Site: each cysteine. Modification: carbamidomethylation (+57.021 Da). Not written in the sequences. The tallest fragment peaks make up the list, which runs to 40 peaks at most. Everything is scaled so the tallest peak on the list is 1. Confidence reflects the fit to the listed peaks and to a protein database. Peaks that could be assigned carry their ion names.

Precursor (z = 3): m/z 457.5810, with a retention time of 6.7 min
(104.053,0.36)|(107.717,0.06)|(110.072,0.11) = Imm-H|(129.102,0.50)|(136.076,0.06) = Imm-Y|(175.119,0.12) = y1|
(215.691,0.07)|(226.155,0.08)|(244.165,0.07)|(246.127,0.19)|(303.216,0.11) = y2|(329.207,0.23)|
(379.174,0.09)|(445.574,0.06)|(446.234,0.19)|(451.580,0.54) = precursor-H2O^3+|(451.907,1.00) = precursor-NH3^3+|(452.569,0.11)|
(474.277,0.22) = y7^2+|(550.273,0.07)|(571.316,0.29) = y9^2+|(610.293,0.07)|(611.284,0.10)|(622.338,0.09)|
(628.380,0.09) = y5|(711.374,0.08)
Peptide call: QTGHYRPVEKR [0.99]
Chemical formula: C59H95N21O17; Share of listed intensity explained: 51%; Backbone bonds with an ion: 5 of 10; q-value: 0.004; Precursor neutral mass: 1369.721 Da; Residues whose order the peaks leave open: Q1-T2, G3-H4, Y5-R6, P7-E9

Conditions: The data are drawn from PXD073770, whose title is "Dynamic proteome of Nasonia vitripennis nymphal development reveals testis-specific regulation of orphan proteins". Species sampled: Nasonia vitripennis. For digestion, trypsin was used. Spectra were acquired on Q Exactive HF.